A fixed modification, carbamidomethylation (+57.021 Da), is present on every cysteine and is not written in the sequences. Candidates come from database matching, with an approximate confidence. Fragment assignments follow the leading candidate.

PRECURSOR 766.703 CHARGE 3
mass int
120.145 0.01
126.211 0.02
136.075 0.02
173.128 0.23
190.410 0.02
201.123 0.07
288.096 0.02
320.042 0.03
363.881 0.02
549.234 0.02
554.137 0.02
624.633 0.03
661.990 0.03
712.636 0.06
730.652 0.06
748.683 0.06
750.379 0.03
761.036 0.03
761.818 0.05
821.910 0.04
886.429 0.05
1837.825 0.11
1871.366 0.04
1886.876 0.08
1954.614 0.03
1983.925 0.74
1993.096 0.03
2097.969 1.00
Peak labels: none
Ranking: no confident match
Precursor neutral mass: 2297.087 Da

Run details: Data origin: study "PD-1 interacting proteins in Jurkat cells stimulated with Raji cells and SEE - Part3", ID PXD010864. This one is from Homo sapiens. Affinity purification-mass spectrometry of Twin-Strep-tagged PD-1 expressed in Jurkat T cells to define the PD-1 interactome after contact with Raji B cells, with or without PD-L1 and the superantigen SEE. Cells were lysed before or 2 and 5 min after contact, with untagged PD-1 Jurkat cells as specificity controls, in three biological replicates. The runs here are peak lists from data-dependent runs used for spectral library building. Conditions of this sample: strain: Jurkat T cells with Raji B cells; material: cell lysate; extract: Strep-Tactin affinity purification of PD-1 complexes. Protein cleavage by trypsin. Source instrument: Orbitrap Fusion Lumos. Processing: isotope clusters collapsed and converted to charge 1; other peaks left as measured.